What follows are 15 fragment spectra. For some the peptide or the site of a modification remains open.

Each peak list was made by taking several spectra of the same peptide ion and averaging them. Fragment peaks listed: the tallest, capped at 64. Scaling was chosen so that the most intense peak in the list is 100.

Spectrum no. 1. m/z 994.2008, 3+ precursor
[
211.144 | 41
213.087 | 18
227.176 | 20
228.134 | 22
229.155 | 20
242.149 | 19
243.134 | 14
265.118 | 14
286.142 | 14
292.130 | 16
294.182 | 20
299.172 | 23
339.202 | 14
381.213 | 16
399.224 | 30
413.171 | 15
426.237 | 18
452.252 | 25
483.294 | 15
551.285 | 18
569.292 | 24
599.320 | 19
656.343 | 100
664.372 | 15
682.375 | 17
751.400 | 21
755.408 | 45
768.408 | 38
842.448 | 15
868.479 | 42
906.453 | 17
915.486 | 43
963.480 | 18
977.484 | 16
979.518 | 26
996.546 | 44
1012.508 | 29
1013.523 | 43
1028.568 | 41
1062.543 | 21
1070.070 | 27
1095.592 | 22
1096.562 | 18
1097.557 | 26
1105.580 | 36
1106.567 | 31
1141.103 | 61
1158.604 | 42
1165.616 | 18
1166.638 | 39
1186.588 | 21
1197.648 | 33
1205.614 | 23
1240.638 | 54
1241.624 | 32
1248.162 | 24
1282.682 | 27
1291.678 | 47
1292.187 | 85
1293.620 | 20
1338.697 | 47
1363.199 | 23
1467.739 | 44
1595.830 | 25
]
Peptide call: AALE[+14.0157]STLAAITESLKEGDAVQLVGFGTFK
ID confidence: firm, 99%
Backbone bonds with an ion: 20 of 28
Marked peaks:
ion	m/z
int VQ	228.134
int QL	242.149
int DAV	286.142
y(2)	294.182
int AVQ	299.172
b(4)-H2O	381.213
b(4)	399.224
y(8)-NH3^2	426.237
y(4)	452.252
b(6)-H2O	569.292
y(5)	599.320
y(6)	656.343
b(7)-H2O	682.375
y(7)	755.408
b(9)	842.448
y(8)	868.479
y(9)-NH3	979.518
y(9)	996.546
y(19)^2	1013.523
y(20)^2	1070.070
y(10)	1095.592
y(21)-H2O^2	1096.562
y(21)^2	1105.580
y(22)^2	1141.103
y(11)	1166.638
y(23)^2	1197.648
y(24)^2	1248.162
y(25)-H2O^2	1282.682
y(25)^2	1291.678
y(25)^2 13C	1292.187
y(13)	1338.697
y(26)^2	1363.199
y(14)	1467.739
y(15)	1595.830

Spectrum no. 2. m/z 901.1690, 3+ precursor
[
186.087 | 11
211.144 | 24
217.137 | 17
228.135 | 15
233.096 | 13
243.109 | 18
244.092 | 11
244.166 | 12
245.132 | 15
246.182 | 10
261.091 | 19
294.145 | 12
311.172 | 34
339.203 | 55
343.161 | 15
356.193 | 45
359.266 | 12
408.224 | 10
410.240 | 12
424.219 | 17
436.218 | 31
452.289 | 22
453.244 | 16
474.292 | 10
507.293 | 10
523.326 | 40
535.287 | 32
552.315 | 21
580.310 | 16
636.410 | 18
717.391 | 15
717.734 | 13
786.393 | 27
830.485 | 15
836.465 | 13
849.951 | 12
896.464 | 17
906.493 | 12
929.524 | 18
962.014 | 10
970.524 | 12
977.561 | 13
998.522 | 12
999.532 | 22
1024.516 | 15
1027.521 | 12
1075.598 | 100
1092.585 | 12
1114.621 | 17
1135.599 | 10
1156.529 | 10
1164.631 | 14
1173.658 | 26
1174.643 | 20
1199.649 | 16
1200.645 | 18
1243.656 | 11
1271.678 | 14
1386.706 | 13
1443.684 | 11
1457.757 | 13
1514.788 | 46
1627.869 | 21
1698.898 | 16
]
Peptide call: LGANPVPLQLAIGAE[+14.0157]EHFTGVVDLVK
ID confidence: good, 90%
Also possible: LGANPVPLQLAIGAEE[+14.0157]HFTGVVDLVK, speculative, 5%
Backbone bonds with an ion: 17 of 25
Marked peaks under the best match:
ion	m/z
int AN	186.087
int PL	211.144
int GAN	243.109
y(2)	246.182
int NPV	311.172
int PLQ	339.203
b(4)	356.193
y(3)	359.266
int NPVP	408.224
b(5)-NH3	436.218
int PLQL	452.289
b(5)	453.244
y(4)	474.292
int PLQLA	523.326
b(6)-NH3	535.287
b(6)	552.315
int PLQLAI	636.410
y(8)	830.485
y(16)^2	849.951
y(17)^2	906.493
y(18)-NH3^2	962.014
y(18)^2	970.524
y(9)	977.561
y(20)^2	1075.598
y(10)	1114.621
y(22)-H2O^2	1164.631
y(22)^2	1173.658
y(11)	1243.656
y(12)	1386.706
y(13)	1457.757
y(14)	1514.788
y(15)	1627.869
y(16)	1698.898

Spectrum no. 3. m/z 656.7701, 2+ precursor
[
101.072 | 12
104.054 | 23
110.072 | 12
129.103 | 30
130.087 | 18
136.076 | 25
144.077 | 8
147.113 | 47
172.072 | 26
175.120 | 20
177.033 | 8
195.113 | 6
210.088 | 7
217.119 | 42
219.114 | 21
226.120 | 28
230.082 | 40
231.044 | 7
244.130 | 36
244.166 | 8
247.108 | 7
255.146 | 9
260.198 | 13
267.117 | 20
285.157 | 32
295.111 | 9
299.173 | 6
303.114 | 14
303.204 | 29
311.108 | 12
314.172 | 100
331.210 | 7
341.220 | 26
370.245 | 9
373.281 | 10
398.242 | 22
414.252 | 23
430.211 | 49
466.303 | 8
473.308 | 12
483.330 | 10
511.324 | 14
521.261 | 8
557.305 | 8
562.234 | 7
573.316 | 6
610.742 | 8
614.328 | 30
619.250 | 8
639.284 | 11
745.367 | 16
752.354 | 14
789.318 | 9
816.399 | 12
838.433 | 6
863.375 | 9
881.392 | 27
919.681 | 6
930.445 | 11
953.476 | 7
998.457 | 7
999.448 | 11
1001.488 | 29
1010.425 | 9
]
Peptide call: NGMEC[+305.0682]GIGVK
ID confidence: firm, 99%
Backbone bonds with an ion: 6 of 9
Marked peaks:
ion	m/z
imm M	104.054
y(1)-H2O	129.103
y(1)-NH3	130.087
a(2)	144.077
y(1)	147.113
b(2)	172.072
b(3)	303.114
y(3)	303.204
y(5)	473.308
y(8)-H2O^2	562.234
y(6)	881.392
y(7)	1010.425

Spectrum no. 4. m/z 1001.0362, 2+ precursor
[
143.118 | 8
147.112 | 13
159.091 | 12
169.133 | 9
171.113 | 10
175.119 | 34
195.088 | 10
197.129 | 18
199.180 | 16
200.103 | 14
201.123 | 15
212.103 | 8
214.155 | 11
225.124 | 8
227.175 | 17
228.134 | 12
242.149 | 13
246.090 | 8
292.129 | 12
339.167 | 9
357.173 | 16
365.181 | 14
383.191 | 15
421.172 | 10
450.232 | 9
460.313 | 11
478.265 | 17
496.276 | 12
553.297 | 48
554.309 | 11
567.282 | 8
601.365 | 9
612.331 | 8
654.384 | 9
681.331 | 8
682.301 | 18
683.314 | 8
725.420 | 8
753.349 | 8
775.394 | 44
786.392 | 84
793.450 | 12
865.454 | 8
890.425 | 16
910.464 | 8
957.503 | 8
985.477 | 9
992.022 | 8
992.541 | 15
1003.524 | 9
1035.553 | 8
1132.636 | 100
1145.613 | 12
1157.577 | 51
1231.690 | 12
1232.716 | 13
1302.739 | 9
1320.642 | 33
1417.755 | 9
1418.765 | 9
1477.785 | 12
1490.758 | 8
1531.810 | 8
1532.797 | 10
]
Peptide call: QLDLNDAVPEISGTILFR
ID confidence: firm, 99%
Backbone bonds with an ion: 10 of 17
Marked peaks:
ion	m/z
y(1)	175.119
a(2)	214.155
b(2)-NH3	225.124
b(2)	242.149
b(3)-H2O	339.167
b(3)	357.173
int DAVP	383.191
b(5)-NH3	567.282
b(6)-H2O	681.331
b(6)-NH3	682.301
b(6)-NH3 13C	683.314
b(7)-NH3	753.349
y(7)	793.450
p-H2O^2	992.022
p-NH3^2	992.541
y(9)	1035.553
y(10)	1132.636
y(11)	1231.690
y(12)	1302.739
y(13)	1417.755
y(13) 13C	1418.765
y(14)	1531.810
y(14) 13C	1532.797

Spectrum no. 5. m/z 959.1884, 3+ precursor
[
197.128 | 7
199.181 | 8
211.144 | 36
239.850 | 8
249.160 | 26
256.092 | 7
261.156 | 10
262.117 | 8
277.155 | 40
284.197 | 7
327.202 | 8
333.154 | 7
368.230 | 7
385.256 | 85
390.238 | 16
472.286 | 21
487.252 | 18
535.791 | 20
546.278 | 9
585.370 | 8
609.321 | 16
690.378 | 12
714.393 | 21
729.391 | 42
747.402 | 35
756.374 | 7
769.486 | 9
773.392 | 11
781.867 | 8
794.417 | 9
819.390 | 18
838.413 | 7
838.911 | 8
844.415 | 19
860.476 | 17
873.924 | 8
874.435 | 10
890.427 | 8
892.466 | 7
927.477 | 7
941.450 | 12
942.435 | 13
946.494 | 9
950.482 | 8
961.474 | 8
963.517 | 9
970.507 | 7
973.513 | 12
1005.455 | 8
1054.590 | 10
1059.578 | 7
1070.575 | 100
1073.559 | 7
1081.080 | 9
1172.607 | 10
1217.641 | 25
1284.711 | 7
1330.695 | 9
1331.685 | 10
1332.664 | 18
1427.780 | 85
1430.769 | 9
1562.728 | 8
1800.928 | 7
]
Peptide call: YLILQNFALGDTVPLFPSLNLHYAR
ID confidence: good, 90%
Backbone bonds with an ion: 9 of 24
Marked peaks:
ion	m/z
int VP	197.128
int PL	211.144
a(2)	249.160
int LF	261.156
int NF	262.117
b(2)	277.155
int NFA	333.154
b(3)	390.238
y(9)^2	535.791
y(4)	546.278
y(10)^2	609.321
y(12)^2	714.393
y(6)-NH3	756.374
y(6)	773.392
b(8)-NH3	946.494
b(8)	963.517
y(8)	973.513
b(9)-NH3	1059.578
y(9)	1070.575
y(10)	1217.641
b(12)-H2O	1331.685
b(12)-NH3	1332.664
y(12)	1427.780
b(13)-H2O	1430.769

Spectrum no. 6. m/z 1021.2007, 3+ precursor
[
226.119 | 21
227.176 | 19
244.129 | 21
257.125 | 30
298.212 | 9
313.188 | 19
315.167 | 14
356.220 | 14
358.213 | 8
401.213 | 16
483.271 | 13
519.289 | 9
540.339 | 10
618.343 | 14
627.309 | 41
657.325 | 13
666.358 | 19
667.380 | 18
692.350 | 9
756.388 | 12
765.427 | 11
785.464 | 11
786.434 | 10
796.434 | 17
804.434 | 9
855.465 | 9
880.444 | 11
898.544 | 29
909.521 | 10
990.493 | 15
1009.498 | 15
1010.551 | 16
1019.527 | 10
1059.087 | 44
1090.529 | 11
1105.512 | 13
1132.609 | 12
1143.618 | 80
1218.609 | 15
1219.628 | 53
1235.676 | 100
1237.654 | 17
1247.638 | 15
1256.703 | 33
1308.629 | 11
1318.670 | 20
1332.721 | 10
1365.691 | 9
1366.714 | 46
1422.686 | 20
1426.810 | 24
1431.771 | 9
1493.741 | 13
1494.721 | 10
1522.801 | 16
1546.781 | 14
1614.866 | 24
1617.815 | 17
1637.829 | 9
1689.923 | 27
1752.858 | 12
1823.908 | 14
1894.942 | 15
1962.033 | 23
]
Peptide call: GAQ[+0.9840]ATDIVVLVVAADDGVMPQTIEAIQHAK
ID confidence: good, 90%
Backbone bonds with an ion: 12 of 29
Marked peaks:
ion	m/z
int AIQ	313.188
y(4)	483.271
y(11)^2	618.343
y(6)	667.380
y(7)	796.434
y(8)	909.521
y(9)	1010.551
y(11)	1235.676
y(12)	1366.714
y(14)	1522.801
y(15)	1637.829
y(16)	1752.858
y(17)	1823.908
y(18)	1894.942

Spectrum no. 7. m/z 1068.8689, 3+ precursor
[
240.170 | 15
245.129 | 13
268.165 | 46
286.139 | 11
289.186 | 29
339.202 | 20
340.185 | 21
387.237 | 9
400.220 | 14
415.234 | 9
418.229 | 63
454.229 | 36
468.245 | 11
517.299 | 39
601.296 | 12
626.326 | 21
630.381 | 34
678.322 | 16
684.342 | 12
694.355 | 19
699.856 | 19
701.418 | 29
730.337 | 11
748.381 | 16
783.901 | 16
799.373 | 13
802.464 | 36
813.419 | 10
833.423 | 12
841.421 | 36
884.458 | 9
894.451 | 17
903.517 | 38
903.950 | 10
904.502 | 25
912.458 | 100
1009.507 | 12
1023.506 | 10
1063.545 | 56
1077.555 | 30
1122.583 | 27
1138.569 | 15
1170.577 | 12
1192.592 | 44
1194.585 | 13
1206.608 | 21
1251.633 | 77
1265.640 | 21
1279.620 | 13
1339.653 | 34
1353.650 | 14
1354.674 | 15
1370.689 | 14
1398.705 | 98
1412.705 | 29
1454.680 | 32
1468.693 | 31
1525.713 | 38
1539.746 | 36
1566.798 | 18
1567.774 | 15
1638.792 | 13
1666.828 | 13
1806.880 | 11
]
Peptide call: LDGASLHFAPLEFPAVAD[+14.0157]FEC[+57.0215]TTALVEAAK
ID confidence: tentative, 55%
Also possible: LDGASLHFAPLEFPAVADFE[+14.0157]C[+57.0215]TTALVEAAK, tentative, 45%
Marked peaks under the best match:
ion	m/z
int FP	245.129
int PAV	268.165
b(3)	286.139
y(3)	289.186
int PAVA	339.202
int PLE	340.185
y(4)-H2O	400.220
int FPAV	415.234
y(4)	418.229
int PAVAD[+14.0157]	468.245
y(5)	517.299
b(12)^2	626.326
y(6)	630.381
b(7)	694.355
b(13)^2	699.856
y(7)	701.418
b(14)^2	748.381
b(15)^2	783.901
y(8)	802.464
a(8)	813.419
b(8)	841.421
a(9)	884.458
b(9)-H2O	894.451
y(9)	903.517
y(17)^2	903.950
b(9)	912.458
b(10)	1009.507
y(10)	1063.545
b(11)	1122.583
y(21)-NH3^2	1138.569
y(11)	1192.592
b(12)	1251.633
y(12)	1339.653
b(13)	1398.705
y(13)	1468.693
y(14)	1539.746
b(15)	1566.798
y(15)	1638.792
y(17)	1806.880

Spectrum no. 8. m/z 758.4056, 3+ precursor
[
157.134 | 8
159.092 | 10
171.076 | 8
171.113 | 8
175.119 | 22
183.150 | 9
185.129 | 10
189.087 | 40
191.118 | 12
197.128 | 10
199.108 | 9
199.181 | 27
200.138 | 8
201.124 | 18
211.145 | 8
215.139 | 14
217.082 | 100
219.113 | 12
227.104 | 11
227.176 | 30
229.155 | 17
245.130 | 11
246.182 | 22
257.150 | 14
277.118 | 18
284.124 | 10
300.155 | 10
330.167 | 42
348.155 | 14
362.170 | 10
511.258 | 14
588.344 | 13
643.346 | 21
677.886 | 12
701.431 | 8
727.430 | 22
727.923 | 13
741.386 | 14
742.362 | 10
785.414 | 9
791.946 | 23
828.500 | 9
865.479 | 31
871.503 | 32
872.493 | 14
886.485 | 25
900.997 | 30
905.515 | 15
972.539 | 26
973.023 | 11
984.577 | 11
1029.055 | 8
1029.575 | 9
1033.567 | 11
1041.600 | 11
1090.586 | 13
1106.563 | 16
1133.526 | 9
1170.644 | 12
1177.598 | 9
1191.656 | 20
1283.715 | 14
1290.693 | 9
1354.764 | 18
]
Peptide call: SELE[+14.0157]AFEVALENVRPTVEVK
ID confidence: firm, 98%
Backbone bonds with an ion: 12 of 19
Marked peaks:
ion	m/z
int AL-CO	157.134
int VA	171.113
int AL	185.129
a(2)	189.087
int AF-CO	191.118
int PT	199.108
int TV	201.124
b(2)	217.082
int AF	219.113
y(2)-NH3	229.155
y(2)	246.182
int LE[+14.0157]	257.150
int FE	277.118
int EVA	300.155
b(3)	330.167
int AFE	348.155
int E[+14.0157]AF	362.170
y(12)^2	677.886
y(13)^2	727.430
y(13)^2 13C	727.923
y(14)^2	791.946
y(7)	828.500
y(15)^2	865.479
y(16)^2	900.997
y(17)^2	972.539
y(18)^2	1029.055
y(9)	1041.600
y(10)	1170.644
y(11)	1283.715
y(12)	1354.764

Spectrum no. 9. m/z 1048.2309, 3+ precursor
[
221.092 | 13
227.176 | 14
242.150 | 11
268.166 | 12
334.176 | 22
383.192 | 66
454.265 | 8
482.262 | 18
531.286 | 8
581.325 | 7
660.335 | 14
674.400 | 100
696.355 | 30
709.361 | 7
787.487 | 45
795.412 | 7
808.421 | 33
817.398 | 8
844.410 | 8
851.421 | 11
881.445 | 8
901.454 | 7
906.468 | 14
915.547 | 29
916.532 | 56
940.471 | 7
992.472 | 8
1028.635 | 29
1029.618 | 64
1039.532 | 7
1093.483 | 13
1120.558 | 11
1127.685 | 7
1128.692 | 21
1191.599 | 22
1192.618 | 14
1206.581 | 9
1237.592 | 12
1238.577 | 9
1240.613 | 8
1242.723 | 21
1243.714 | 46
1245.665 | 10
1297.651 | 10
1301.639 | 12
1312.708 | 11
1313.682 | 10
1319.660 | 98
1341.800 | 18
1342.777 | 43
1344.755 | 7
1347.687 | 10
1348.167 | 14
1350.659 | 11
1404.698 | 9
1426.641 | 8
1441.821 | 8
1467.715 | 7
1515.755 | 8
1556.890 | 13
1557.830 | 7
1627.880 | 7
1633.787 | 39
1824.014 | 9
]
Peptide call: IITDVHEPSQAQPVADVVDVIQ[+0.9840]LPAFLAR
ID confidence: firm, 99%
Backbone bonds with an ion: 16 of 28
Marked peaks:
ion	m/z
b(2)	227.176
int PVA	268.166
int PVAD	383.192
int PVADV	482.262
int PVADVV	581.325
b(12)^2	660.335
y(6)	674.400
y(7)	787.487
b(7)	808.421
b(16)^2	851.421
y(8)	916.532
b(9)	992.472
y(9)	1029.618
b(10)	1120.558
y(10)	1128.692
b(11)	1191.599
b(11) 13C	1192.618
y(11)	1243.714
b(12)-H2O	1301.639
b(12)	1319.660
y(12)	1342.777
y(13)	1441.821
b(14)	1515.755
y(14)	1556.890
y(15)	1627.880
y(17)	1824.014

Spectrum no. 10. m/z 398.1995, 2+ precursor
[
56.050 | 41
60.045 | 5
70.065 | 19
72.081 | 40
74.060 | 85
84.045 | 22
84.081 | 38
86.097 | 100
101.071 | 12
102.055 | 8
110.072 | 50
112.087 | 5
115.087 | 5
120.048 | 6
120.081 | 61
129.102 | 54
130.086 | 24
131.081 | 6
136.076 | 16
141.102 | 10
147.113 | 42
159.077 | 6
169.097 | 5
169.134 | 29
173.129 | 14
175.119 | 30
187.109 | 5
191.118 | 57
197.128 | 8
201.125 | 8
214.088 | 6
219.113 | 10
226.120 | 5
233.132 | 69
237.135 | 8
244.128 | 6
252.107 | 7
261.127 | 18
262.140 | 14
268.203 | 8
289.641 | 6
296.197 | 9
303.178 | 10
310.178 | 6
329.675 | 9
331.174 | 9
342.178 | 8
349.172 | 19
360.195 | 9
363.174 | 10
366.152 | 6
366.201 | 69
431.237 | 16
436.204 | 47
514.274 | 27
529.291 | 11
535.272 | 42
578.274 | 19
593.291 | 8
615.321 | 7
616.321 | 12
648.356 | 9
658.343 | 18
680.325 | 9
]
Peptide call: M[+15.9949]LVSSDK
ID confidence: firm, 99%
Backbone bonds with an ion: 6 of 6
Marked peaks:
ion	m/z
imm S	60.045
imm V	72.081
imm K-NH3	84.081
imm L/I	86.097
a(1)	120.048
y(1)-H2O	129.102
y(1)-NH3	130.086
y(1)	147.113
b(2)-CH4SO	197.128
a(2)	233.132
y(2)-H2O	244.128
b(2)	261.127
y(2)	262.140
b(3)-CH4SO	296.197
y(3)	349.172
b(3)	360.195
p-CH4SO^2	366.201
y(4)	436.204
y(5)	535.272
y(6)	648.356

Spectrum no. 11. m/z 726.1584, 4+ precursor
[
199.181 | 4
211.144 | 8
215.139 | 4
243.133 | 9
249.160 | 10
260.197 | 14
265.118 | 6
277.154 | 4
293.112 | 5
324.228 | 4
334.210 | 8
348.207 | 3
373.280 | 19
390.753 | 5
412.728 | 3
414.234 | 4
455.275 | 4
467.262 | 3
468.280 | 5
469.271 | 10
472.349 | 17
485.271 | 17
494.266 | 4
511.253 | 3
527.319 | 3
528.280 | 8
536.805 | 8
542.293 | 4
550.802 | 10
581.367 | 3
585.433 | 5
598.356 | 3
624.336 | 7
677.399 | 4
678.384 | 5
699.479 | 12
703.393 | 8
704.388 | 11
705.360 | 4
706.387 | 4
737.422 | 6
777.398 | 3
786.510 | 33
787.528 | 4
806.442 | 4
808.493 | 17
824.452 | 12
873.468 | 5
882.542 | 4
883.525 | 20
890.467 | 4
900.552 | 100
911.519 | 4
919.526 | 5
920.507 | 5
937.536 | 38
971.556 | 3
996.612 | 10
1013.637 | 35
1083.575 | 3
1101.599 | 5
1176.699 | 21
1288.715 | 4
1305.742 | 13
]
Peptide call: SAAGC[+57.0215]TIKLNKEPIIEYLNSNIVLLK
ID confidence: good, 90%
Backbone bonds with an ion: 10 of 25
Marked peaks:
ion	m/z
int PI	211.144
int TI	215.139
int IE	243.133
int YL-CO	249.160
y(2)	260.197
int EY-CO	265.118
int YL	277.154
int EY	293.112
int PII	324.228
y(3)	373.280
int SNIV	414.234
int KEPI	468.280
y(4)	472.349
int LNKE	485.271
y(5)	585.433
y(6)	699.479
y(7)	786.510
y(8)-H2O	882.542
y(8)-NH3	883.525
y(8)	900.552
y(9)-NH3	996.612
y(9)	1013.637
y(10)	1176.699
y(11)-NH3	1288.715
y(11)	1305.742

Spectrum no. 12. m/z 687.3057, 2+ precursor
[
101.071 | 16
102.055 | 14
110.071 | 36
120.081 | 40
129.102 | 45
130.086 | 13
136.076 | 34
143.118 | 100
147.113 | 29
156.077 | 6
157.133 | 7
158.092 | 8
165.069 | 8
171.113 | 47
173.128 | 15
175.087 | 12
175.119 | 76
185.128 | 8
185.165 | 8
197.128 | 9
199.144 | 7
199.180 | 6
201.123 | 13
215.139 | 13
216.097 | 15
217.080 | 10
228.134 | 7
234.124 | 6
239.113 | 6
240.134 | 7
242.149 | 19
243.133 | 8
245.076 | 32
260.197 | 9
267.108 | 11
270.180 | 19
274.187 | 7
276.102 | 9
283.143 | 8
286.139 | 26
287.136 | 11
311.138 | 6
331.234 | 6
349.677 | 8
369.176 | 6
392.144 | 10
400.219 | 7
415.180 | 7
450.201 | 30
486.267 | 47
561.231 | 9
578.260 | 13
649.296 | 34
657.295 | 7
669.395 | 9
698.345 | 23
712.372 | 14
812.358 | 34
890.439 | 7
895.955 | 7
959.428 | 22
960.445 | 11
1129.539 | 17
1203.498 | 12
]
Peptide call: GIDEFYAQC[+71.0371]EK
ID confidence: firm, 99%
Backbone bonds with an ion: 8 of 10
Marked peaks:
ion	m/z
imm Q	101.071
imm E	102.055
imm F	120.081
y(1)-H2O	129.102
y(1)-NH3	130.086
imm Y	136.076
a(2)	143.118
y(1)	147.113
b(2)	171.113
b(3)	286.139
int DEF	392.144
b(4)	415.180
y(3)	450.201
y(4)-NH3	561.231
y(4)	578.260
y(5)	649.296
y(6)	812.358
y(7)	959.428
y(7) 13C	960.445
y(9)	1203.498

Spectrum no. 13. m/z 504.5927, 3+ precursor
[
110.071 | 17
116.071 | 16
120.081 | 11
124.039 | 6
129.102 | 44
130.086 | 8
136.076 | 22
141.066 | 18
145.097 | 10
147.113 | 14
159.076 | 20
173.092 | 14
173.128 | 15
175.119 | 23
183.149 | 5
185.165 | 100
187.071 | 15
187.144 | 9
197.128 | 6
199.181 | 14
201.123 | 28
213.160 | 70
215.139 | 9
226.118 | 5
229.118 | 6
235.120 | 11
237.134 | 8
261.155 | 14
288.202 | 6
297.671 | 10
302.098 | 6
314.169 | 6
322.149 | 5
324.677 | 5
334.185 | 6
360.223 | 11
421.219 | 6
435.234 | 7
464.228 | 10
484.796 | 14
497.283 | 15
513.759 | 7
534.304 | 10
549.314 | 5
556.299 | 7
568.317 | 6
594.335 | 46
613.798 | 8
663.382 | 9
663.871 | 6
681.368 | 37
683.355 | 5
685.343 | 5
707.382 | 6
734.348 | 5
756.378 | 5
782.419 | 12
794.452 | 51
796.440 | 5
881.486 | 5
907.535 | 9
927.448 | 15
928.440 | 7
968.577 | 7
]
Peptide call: ATLGE[+14.0157]VGNAEHMLR
ID confidence: good, 90%
Backbone bonds with an ion: 9 of 13
Marked peaks:
ion	m/z
imm H	110.071
a(2)	145.097
b(2)	173.092
y(1)	175.119
y(2)	288.202
y(8)^2	464.228
y(9)^2	513.759
y(4)	556.299
y(11)^2	613.798
y(5)	685.343
b(8)	756.378
y(8)	927.448
y(8) 13C	928.440

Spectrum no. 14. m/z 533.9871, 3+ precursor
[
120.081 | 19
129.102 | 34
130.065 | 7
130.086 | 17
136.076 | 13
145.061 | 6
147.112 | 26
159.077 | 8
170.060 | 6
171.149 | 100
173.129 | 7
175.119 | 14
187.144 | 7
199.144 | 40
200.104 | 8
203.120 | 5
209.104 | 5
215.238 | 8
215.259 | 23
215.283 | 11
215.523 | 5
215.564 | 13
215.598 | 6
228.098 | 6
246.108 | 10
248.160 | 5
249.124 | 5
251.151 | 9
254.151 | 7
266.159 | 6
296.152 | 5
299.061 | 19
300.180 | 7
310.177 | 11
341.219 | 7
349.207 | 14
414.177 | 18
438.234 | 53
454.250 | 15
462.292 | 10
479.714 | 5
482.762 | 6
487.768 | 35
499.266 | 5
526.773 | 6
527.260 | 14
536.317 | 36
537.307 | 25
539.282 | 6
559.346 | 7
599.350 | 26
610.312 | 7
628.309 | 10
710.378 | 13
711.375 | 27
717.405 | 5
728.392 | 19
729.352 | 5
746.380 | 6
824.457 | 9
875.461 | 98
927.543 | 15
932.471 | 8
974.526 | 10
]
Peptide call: LTALKVVFEHITTK
ID confidence: firm, 99%
Backbone bonds with an ion: 9 of 13
Marked peaks:
ion	m/z
imm F	120.081
y(1)-H2O	129.102
y(1)-NH3	130.086
y(1)	147.112
int VV-CO	171.149
a(2)	187.144
int VV	199.144
y(2)	248.160
int HI	251.151
y(5)^2	300.180
y(3)	349.207
int FEH	414.177
y(7)^2	438.234
y(4)	462.292
y(8)^2	487.768
int FEHI	527.260
y(9)^2	537.307
y(5)	599.350
y(6)-H2O	710.378
y(6)	728.392
y(7)	875.461
y(8)	974.526

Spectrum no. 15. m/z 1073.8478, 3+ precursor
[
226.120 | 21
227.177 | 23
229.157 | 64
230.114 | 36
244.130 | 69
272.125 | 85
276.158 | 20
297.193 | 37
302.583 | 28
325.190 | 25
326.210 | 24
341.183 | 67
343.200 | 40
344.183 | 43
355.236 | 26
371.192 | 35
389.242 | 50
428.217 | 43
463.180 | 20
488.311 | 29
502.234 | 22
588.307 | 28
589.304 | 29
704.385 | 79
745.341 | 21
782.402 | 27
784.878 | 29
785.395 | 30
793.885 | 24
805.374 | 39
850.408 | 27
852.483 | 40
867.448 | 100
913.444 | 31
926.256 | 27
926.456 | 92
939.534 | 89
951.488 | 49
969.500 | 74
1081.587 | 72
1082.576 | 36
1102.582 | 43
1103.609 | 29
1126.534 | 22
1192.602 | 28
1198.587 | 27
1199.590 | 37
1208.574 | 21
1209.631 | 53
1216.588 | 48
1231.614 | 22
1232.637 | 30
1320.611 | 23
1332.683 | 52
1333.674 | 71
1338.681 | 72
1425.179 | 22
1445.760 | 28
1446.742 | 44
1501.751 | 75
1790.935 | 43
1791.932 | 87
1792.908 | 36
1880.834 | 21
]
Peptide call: VDGVFTADPAKDPTATMYEQ[+0.9840]LTYSEVLEK
ID confidence: good, 90%
Backbone bonds with an ion: 12 of 28
Marked peaks:
ion	m/z
a(3)	244.130
b(3)	272.125
y(2)	276.158
int PAK	297.193
int KDP	341.183
a(4)	343.200
y(6)-NH3^2	344.183
b(4)	371.192
y(3)	389.242
y(4)	488.311
int PTATM	502.234
y(6)	704.385
b(16)-H2O^2	784.878
b(16)-NH3^2	785.395
b(16)^2	793.885
b(8)	805.374
y(7)-NH3	850.408
y(7)	867.448
y(8)-NH3	951.488
y(9)	1081.587
y(9) 13C	1082.576
b(21)^2	1126.534
y(10)-H2O	1192.602
b(12)-H2O	1198.587
b(12)-H2O 13C	1199.590
b(12)	1216.588
y(25)^2	1425.179

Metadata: The sample is from Escherichia coli. Fragmented by HCD.